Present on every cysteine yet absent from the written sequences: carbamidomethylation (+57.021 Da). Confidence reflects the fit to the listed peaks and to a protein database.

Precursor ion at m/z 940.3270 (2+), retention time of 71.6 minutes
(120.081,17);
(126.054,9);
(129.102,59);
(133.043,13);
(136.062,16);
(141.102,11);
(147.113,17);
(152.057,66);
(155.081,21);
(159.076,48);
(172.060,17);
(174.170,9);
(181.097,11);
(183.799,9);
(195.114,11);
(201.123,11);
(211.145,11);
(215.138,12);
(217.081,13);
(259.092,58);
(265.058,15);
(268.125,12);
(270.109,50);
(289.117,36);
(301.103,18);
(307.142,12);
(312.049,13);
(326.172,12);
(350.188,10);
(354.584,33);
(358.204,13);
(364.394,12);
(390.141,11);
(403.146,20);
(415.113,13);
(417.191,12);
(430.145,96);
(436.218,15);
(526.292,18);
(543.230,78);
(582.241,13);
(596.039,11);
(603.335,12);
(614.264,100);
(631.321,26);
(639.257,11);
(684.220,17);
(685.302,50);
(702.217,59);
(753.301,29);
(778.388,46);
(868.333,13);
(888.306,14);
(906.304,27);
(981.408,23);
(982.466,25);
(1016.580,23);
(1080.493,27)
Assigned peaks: 417.19 is b3 | 631.32 is b5 | 778.39 is b6 | 982.47 is b8 | 159.08 is y2-H3PO4 | 403.15 is y4-H3PO4 | 1080.49 is b9-NH3 | 120.08 is immonium F | 133.04 is immonium C(cam)
Assignment: KCQTLFGFDS(ph)DDES(ph)A
Match confidence: high
Also possible: none close
Formula: C72H108N18O35P2S | Mass error: -1.4 ppm | Bond coverage: 4 of 14 | Organism: Homo sapiens

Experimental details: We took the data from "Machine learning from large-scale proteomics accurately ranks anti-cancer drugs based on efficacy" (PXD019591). The sample was sourced from Homo sapiens. Sample conditions: material: cancer cell line. Digestion of the proteins employed trypsin. Run on Q Exactive Plus.